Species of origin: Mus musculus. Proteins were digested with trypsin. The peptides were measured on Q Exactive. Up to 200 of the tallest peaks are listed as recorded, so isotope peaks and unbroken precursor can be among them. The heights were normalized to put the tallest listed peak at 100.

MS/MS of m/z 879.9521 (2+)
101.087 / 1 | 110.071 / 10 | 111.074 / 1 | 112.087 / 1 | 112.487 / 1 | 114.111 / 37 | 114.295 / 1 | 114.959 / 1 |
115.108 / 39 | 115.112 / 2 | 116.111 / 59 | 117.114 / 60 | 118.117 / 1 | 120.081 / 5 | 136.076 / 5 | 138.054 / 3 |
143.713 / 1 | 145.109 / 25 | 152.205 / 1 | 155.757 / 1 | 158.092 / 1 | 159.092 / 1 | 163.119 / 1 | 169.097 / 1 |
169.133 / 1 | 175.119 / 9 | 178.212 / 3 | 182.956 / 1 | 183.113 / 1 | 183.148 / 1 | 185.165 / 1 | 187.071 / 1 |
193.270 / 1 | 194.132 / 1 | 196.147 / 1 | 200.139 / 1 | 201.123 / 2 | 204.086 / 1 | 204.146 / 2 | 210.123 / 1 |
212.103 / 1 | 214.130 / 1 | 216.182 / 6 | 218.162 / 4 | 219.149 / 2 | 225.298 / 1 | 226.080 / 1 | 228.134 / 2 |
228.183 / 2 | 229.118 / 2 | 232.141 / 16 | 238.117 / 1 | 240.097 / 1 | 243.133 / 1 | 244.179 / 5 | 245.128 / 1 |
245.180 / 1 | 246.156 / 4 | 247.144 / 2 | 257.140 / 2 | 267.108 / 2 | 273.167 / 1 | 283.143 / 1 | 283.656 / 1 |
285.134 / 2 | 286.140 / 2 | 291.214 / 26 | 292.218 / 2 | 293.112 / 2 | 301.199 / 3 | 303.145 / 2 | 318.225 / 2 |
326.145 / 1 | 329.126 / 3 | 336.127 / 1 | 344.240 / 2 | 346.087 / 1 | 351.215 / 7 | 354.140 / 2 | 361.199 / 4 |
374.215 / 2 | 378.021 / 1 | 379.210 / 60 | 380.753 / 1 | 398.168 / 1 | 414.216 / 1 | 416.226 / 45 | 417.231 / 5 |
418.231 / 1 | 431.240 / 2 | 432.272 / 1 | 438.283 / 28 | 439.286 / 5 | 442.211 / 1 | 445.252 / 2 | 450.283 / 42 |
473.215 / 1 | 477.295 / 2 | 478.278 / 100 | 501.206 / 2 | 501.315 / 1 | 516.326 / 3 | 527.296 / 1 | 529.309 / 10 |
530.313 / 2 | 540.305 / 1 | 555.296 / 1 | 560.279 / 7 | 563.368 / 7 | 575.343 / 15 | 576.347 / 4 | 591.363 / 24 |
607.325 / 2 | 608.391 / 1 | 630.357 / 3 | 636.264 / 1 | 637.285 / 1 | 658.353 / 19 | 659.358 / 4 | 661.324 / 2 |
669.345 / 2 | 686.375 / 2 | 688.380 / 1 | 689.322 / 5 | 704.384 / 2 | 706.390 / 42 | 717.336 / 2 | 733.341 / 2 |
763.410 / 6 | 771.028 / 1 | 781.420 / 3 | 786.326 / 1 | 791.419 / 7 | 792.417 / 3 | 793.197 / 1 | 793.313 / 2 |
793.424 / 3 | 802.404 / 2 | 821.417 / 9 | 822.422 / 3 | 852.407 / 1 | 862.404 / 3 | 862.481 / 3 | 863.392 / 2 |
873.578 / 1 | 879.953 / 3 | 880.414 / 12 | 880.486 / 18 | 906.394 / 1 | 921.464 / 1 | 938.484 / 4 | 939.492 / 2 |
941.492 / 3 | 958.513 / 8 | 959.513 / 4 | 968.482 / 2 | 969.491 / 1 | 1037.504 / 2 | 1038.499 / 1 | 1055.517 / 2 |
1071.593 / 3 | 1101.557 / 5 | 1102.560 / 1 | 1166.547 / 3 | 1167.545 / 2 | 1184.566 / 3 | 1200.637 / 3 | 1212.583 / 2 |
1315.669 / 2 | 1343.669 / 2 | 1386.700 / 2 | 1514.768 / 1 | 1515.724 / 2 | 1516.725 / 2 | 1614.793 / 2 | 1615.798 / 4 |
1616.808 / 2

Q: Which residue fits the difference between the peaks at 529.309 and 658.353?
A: Taking the difference yields 129.044, in agreement with glutamate (E), residue mass 129.043.

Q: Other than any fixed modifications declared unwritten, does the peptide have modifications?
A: Yes, the peptide bears an iTRAQ 4-plex tag on the N-terminus and an iTRAQ 4-plex tag on K12.

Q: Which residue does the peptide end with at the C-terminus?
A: The residue is lysine (K).

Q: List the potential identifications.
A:
1. (+144.10)-VGDLEYFSEHFK(+144.10) (very high, 99%)

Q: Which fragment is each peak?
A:
- y1, 291.214
- y2, 438.283
- y3, 575.343
- y4, 704.384
- y5, 791.419
- y6, 938.484
- y7, 1101.557
- y9, 1343.669
- y11, 1515.724
- b1, 244.179
- b2, 301.199
- b3, 416.226
- b4, 529.309
- b5, 658.353
- b6, 821.417
- b7, 968.482
- b8, 1055.517
- b9, 1184.566
- y4-H2O, 686.375
- y6-NH3, 921.464
- y8-H2O, 1212.583
- b8-H2O, 1037.504
- b9-H2O, 1166.547
- a1, 216.182
- a4, 501.315
- a5, 630.357
- a6, 793.424
- p^2, 879.953
- internal GDL, 286.140
- internal SEH, 354.140
- internal YFS, 398.168
- internal FSEH, 501.206
- imm(H), 110.071
- imm(F), 120.081
- imm(Y), 136.076
- whole tag, 145.109
- reporter, 114.111
- reporter, 115.108
- reporter, 115.112
- reporter, 116.111
- reporter, 117.114
- imm(H) M+1, 111.074
- reporter M+1, 118.117
- b1 M+1, 245.180
- y1 M+1, 292.218
- b3 M+1, 417.231
- b3 M+2, 418.231
- y2 M+1, 439.286
- b4 M+1, 530.313
- y3 M+1, 576.347
- b5 M+1, 659.358
- y5 M+1, 792.417
- b6 M+1, 822.422
- y6 M+1, 939.492
- b7 M+1, 969.491
- b8-H2O M+1, 1038.499
- y7 M+1, 1102.560
- b9-H2O M+1, 1167.545
- y11 M+1, 1516.725

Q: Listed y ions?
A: y1, y2, y3, y4, y5, y6, y7, y9 and y11.